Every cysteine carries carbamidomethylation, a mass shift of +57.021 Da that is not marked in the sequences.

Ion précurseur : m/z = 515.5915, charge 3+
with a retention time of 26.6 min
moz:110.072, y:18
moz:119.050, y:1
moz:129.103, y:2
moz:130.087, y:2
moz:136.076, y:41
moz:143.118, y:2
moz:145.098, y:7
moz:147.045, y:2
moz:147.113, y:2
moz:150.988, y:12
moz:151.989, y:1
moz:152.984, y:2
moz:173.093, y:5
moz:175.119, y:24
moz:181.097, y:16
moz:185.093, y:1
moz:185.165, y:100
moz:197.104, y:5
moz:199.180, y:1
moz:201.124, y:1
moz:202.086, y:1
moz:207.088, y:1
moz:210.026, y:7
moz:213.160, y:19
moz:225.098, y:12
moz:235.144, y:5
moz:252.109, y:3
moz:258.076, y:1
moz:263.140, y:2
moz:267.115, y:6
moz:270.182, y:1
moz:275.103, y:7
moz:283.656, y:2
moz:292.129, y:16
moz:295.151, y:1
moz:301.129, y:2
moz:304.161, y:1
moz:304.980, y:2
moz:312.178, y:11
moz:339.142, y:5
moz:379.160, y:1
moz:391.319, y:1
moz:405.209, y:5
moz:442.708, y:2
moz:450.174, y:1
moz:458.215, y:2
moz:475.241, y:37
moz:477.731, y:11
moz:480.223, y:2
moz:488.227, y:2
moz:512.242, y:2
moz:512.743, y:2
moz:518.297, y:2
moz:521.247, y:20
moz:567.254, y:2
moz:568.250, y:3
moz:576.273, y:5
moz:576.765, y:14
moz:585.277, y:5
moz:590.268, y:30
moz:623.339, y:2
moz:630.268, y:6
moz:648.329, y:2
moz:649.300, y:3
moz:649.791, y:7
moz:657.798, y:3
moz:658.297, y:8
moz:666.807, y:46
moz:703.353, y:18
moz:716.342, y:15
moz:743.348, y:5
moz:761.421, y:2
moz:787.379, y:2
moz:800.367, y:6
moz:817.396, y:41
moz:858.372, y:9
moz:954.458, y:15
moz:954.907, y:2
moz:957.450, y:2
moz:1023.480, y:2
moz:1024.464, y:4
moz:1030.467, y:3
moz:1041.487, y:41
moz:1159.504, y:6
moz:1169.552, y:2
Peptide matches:
#1 LVYQSHNIDYHR: very strong, 99%
PTMs: none; Elemental formula: C69H101N21O20; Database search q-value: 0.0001; From protein: GlutamylGlutaminyl-tRNA synthetase (gltX2, O25360); Location: 68-79; Protein's organism: Helicobacter pylori; Neutral mass: 1543.753 Da; Order taken from the database: none
Ion assignments: [(175.119, "y1"), (312.178, "y2"), (475.241, "y3"), (590.268, "y4"), (703.353, "y5"), (817.396, "y6"), (954.458, "y7"), (477.731, "y7^2"), (1041.487, "y8"), (521.247, "y8^2"), (1169.552, "y9"), (585.277, "y9^2"), (666.807, "y10^2"), (716.342, "y11^2"), (213.160, "b2"), (295.151, "y2-NH3"), (458.215, "y3-NH3"), (800.367, "y6-NH3"), (1023.480, "y8-H2O"), (1024.464, "y8-NH3"), (512.242, "y8-H2O^2"), (576.273, "y9-H2O^2"), (576.765, "y9-NH3^2"), (657.798, "y10-H2O^2"), (658.297, "y10-NH3^2"), (185.165, "a2"), (197.104, "int. SH-CO"), (207.088, "int. SH-H2O"), (225.098, "int. SH"), (235.144, "int. VY-CO"), (252.109, "int. HN"), (263.140, "int. VY"), (292.129, "int. YQ"), (301.129, "int. YH"), (339.142, "int. SHN"), (379.160, "int. YQS"), (480.223, "int. HNID"), (110.072, "H immonium"), (136.076, "Y immonium")]

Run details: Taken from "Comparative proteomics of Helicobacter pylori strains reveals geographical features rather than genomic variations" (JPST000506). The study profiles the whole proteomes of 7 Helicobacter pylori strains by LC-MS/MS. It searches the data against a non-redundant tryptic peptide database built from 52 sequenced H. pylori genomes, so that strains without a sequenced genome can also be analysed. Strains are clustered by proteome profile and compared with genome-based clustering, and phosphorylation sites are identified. The sample: organism: Helicobacter pylori. Protein digestion was performed with trypsin.